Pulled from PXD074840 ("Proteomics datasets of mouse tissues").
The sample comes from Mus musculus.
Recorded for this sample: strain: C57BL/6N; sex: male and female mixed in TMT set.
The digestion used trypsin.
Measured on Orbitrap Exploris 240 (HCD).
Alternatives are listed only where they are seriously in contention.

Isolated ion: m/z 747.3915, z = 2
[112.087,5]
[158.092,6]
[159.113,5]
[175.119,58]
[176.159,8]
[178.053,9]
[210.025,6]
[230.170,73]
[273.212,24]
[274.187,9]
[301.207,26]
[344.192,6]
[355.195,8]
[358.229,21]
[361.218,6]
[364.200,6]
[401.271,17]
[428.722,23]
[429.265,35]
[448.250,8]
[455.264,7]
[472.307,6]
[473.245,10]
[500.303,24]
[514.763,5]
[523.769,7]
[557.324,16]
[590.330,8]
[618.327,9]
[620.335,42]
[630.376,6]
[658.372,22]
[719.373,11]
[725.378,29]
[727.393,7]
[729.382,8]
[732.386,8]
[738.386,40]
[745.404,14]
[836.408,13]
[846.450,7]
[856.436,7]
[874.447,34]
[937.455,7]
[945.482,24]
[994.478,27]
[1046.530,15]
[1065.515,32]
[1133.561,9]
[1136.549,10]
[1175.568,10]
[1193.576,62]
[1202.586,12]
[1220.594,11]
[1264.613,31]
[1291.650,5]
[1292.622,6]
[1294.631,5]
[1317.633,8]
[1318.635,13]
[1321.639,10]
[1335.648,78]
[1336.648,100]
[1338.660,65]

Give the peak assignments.
175.119 is y1 +R | 274.187 is y2 +V | 361.218 is y3 +S | 448.250 is y4 +S | 620.335 is y6 +AT | 836.408 is y8 +SE | 937.455 is y9 +T | 994.478 is y10 +G | 1065.515 is y11 +A | 1136.549 is y12 +A | 1193.576 is y13 +G | 301.207 is b1 +[TMT6plex]-A | 358.229 is b2 +G | 429.265 is b3 +A | 500.303 is b4 +A | 557.324 is b5 +G | 658.372 is b6 +T | 745.404 is b7 +S | 874.447 is b8 +E | 945.482 is b9 +A | 1046.530 is b10 +T | 1133.561 is b11 +S | 1220.594 is b12 +S | 158.092 is y1-NH3 | 344.192 is y3-NH3 | 1175.568 is y13-H2O | 727.393 is b7-H2O | 856.436 is b8-H2O | 1202.586 is b12-H2O | 273.212 is a1 | 401.271 is a3 | 472.307 is a4 | 630.376 is a6 | 846.450 is a8 | 738.386 is prec-H2O^2 | 112.087 is imm. R-NH3 | 230.170 is tag ion

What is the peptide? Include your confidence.
[TMT6plex]-AGAAGTSEATSSVR
Estimated probability: 0.99